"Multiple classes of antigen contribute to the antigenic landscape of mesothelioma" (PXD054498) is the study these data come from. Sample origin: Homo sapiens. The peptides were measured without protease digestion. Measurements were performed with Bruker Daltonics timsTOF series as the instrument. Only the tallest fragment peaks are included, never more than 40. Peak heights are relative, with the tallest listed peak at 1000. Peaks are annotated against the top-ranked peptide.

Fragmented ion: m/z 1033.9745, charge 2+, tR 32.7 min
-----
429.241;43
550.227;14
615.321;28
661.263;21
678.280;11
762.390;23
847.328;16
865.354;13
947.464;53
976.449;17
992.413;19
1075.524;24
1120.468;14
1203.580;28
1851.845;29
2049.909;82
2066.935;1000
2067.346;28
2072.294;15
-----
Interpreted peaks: y4 (429.241), b5 (550.227), y5 (615.321), b6-NH3 (661.263), b6 (678.280), y6 (762.390), b7-NH3 (847.328), y8 (947.464), b16 2+ (976.449), b8 (992.413), y9 (1075.524), b9 (1120.468), y10 (1203.580), y15 (1851.845), precursor (2066.935)
Putative peptide: SQGYNQWQQGQFWGQKP (0.99)
Formula: C94H127N27O27
Theoretical neutral mass: 2065.9395 Da
Error: -2.4 ppm
Intensity explained: 91%
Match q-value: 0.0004
Species: Homo sapiens
Measured neutral mass: 2065.934 Da